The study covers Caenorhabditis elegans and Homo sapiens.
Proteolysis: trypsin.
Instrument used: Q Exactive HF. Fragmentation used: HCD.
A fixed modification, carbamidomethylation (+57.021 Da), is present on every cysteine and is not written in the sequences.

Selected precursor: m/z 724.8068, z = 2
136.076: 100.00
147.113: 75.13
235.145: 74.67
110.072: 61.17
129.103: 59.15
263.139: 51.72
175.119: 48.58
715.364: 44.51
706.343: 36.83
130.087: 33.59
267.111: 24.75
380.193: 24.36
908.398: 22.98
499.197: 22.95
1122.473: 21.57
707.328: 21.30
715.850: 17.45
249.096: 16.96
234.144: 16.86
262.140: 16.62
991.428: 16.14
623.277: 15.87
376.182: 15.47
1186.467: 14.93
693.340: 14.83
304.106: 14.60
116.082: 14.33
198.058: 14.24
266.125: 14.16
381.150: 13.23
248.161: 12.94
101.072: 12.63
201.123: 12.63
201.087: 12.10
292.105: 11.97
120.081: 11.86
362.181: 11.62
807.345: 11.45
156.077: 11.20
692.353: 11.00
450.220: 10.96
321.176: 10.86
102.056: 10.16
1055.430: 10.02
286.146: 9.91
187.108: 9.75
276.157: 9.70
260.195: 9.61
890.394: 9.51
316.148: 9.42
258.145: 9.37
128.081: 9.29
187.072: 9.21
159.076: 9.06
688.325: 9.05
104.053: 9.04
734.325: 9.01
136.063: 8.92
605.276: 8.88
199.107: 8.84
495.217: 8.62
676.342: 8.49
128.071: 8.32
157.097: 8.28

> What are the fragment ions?
147.113  y1 +K
234.144  y2 +S
321.176  y3 +S
450.220  y4 +E
807.345  y7 +NNE
908.398  y8 +T
1055.430  y9 +M(+15.99)
1186.467  y10 +M
263.139  b2 +VY
129.103  y1-H2O
130.087  y1-NH3
890.394  y8-H2O
991.428  y9-CH4SO
1122.473  y10-CH4SO
235.145  a2
102.056  E immonium
104.053  M immonium
136.076  Y immonium

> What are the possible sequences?
VYMM(+15.99)TNNEESSK (confidence 99%)

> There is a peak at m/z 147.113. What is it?
The signal at m/z 147.113 corresponds to y1, namely the last residue (K), charge 1+.

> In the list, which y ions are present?
y1, y2, y3, y4, y7, y8, y9 and y10.

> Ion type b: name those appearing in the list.
b2.